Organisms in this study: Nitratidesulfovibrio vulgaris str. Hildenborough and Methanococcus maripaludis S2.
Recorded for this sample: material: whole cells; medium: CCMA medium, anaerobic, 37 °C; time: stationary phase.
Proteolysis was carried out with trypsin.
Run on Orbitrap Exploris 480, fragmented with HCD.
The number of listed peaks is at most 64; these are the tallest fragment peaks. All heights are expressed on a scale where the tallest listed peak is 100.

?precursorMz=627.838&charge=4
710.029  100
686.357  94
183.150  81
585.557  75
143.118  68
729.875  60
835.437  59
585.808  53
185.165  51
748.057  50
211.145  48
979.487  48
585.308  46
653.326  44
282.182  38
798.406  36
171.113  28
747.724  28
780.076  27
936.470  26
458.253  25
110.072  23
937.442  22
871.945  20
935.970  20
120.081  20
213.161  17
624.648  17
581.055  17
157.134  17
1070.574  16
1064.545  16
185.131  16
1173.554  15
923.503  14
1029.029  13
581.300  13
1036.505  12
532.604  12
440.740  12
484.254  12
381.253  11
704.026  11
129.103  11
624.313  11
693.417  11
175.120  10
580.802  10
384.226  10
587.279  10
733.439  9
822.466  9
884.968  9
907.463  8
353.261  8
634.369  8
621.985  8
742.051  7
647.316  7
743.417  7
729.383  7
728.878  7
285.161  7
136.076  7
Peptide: AVPLAVSGAFHSPLMDEAARELAR
Estimated probability: 0.99
Modified residues: none
Bonds covered: 13 of 23
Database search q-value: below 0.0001
From protein: Malonyl CoA-acyl carrier protein transacylase (fabD, Q72CN4)
Location: 193-216
Order not fixed by the main ion series: A1-V2, P13-D16, E17-A23
Fragment assignments: imm H (110.07), imm F (120.08), a2+ (143.12), internal LA-CO (157.13), b2+ (171.11), y1+ (175.12), internal PL-CO (183.15), internal LA (185.13), internal PL (211.15), internal PLA (282.18), b4+ (381.25), y8++ (458.25), y14+++ (532.60), y22++++ (585.31), y22++++ M+1 (585.56), y22++++ M+2 (585.81), y17+++ (624.31), y17+++ M+1 (624.65), y18+++ (653.33), y12++ (686.36), y20+++ (710.03), y13++ (729.88), y21+++ (747.72), y21+++ M+1 (748.06), y22+++ (780.08), y14++ (798.41), y15++ (871.95), y16++ (907.46), y17++ (935.97), y17++ M+1 (936.47), y18++ (979.49), y19++ (1029.03), y20++ (1064.55)